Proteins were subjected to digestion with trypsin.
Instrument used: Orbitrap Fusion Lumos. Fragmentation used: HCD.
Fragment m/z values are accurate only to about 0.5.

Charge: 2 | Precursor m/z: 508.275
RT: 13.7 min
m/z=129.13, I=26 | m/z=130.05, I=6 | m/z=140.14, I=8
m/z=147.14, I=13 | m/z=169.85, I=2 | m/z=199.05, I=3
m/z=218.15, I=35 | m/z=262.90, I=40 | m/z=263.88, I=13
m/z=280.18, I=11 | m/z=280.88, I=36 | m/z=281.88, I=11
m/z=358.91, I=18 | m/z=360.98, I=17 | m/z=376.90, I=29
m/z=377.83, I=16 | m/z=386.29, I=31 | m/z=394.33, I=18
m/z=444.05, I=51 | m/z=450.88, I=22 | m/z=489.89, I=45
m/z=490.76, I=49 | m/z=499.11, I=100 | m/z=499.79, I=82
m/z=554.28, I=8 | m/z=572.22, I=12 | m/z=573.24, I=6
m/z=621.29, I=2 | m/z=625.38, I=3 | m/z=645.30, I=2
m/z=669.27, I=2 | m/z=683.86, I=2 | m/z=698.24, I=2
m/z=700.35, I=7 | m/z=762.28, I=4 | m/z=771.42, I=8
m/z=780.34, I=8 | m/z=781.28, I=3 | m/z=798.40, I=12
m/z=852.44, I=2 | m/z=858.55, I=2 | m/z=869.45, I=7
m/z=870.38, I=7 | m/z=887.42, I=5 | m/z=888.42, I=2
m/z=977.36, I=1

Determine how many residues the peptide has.
9 residues in total.

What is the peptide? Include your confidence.
EDAKKPEAK
Confidence: confident

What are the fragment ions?
129.13: y_1-H2O, 147.14: y_1, 218.15: y_2, 386.29: y_7^2, 444.05: y_4 or b_4, 499.11: p-H2O^2, 554.28: b_5-H2O or y_5-H2O, 572.22: y_5 or b_5, 669.27: b_6, 700.35: y_6, 771.42: y_7, 780.34: b_7-H2O, 798.40: b_7, 852.44: b_8-NH3